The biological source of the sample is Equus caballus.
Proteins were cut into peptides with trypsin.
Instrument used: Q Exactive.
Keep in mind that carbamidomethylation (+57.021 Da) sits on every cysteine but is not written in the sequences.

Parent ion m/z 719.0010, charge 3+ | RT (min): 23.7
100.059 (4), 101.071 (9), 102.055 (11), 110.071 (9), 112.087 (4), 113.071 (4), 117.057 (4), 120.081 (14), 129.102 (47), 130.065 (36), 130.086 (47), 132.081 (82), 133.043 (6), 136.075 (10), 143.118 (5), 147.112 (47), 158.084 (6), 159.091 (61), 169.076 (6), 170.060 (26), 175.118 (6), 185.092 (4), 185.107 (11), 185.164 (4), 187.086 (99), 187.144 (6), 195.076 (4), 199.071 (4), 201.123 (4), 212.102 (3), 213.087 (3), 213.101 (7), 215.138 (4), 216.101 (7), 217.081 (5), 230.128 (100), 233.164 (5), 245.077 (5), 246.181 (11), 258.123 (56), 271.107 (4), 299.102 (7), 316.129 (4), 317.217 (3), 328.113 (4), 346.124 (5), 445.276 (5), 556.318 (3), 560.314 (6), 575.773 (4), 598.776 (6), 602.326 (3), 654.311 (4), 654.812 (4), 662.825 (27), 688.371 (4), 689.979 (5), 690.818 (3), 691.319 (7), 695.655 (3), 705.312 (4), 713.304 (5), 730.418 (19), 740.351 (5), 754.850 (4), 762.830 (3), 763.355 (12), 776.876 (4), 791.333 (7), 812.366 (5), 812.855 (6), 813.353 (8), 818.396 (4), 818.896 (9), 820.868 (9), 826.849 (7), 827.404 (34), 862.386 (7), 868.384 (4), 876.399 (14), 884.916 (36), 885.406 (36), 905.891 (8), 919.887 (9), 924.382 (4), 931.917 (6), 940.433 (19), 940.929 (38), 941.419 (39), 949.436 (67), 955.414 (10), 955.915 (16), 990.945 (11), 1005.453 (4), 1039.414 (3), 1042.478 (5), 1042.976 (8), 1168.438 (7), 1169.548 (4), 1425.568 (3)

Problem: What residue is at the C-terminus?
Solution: Lysine, K.

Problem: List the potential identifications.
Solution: AWEDTLDRYCDREQAVK (99%)

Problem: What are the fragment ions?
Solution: a2 230.128 | y15++ 949.436 | imm W 159.091 | b2 258.123 | y1 147.112 | y1-NH3 130.086 | y1-H2O 129.102 | y15-NH3++ 940.929 | y14++ 884.916 | y13++ 827.404 | y10++ 662.825 | y6 730.418 | y15-H2O++ 940.433 | b15++ M+1 955.915 | y14-NH3++ 876.399 | y2 246.181 | imm E 102.055 | imm Y 136.075 | b15++ 955.414 | b14++ 919.887 | y13-NH3++ 818.896 | imm Q 101.071 | y16++ M+1 1042.976 | b12++ 791.333 | imm C(cam) 133.043 | internal TL-CO 187.144 | y16++ 1042.478 | internal ED 245.077 | y4 445.276 | internal EDT 346.124 | internal DT 217.081 | internal WE 316.129 | internal EDT-H2O 328.113 | y10-NH3++ M+1 654.812 | internal TL 215.138 | y10-NH3++ 654.311 | y12++ 776.876 | y13-H2O++ 818.396 | imm R-NH3 112.087 | internal DT-H2O 199.071 | b11 1425.568 | y3 317.217